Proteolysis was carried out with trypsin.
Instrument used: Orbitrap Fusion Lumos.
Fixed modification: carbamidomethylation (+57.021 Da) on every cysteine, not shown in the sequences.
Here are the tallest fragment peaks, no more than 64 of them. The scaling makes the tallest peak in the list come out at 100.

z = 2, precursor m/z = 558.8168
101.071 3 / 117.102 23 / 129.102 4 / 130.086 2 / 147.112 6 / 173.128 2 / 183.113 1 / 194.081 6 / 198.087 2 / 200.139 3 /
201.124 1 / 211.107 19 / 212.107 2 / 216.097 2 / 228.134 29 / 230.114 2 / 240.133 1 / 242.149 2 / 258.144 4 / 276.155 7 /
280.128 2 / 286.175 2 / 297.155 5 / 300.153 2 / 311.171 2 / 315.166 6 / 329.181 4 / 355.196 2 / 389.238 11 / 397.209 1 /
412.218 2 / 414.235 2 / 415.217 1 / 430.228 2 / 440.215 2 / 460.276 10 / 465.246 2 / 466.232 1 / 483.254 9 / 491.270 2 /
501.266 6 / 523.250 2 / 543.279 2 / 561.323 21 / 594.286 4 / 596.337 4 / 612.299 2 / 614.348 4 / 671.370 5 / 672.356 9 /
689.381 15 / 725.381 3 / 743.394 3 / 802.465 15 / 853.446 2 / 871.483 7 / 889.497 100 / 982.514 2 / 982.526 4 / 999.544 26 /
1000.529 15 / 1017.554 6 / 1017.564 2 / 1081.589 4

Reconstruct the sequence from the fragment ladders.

For the precursor at m/z 558.8168 in charge state 2+, the neutral mass is 1115.619 Da.

y ions, from the C-terminus, starting at water plus a proton (19.018):
y1 147.112: +128.094 = K
y2 276.155: +129.043 = E
y3 389.238: +113.083 = L/I
y4 460.276: +71.038 = A
y5 561.323: +101.047 = T
y6 689.381: +128.058 = Q
y7 802.465: +113.084 = L/I
y8 889.497: +87.032 = S
y9 1017.554: +128.057 = Q
Final y -> MH+: 99.07 = V

b series, reading in from the N-terminus, initial value a proton (1.007):
b2 228.134: +227.127 = a gap consistent with A + R, or L/I + N, or Q + V
b3 315.166: +87.032 = S

The matching sequence is VQSLQTALEK, which has a calculated mass of 1115.619 Da. The masses do not tell L from I, so that choice is not read from the ladders.

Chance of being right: 99%
Fragment assignments: Imm-Q = 101.07; y1-H2O = 129.10; y1-NH3 = 130.09; y1 = 147.11; int. SL-CO = 173.13; int. SL-H2O = 183.11; int. QS-H2O = 198.09; a2 = 200.14; int. SL = 201.12; b2-NH3 = 211.11; int. QS = 216.10; b2 = 228.13; int. QT = 230.11; int. LQ = 242.15; y2-H2O = 258.14; y2 = 276.16; int. TAL = 286.18; b3-H2O = 297.16; int. QSL-H2O = 311.17; b3 = 315.17; int. QSL = 329.18; y3 = 389.24; int. LQTA = 414.24; int. TALE = 415.22; int. SLQT = 430.23; y4 = 460.28; y5 = 561.32; y6-H2O = 671.37; y6-NH3 = 672.36; y6 = 689.38; y7 = 802.47; y8-H2O = 871.48; y8 = 889.50; y9-H2O = 999.54; y9-NH3 = 1000.53; y9 = 1017.55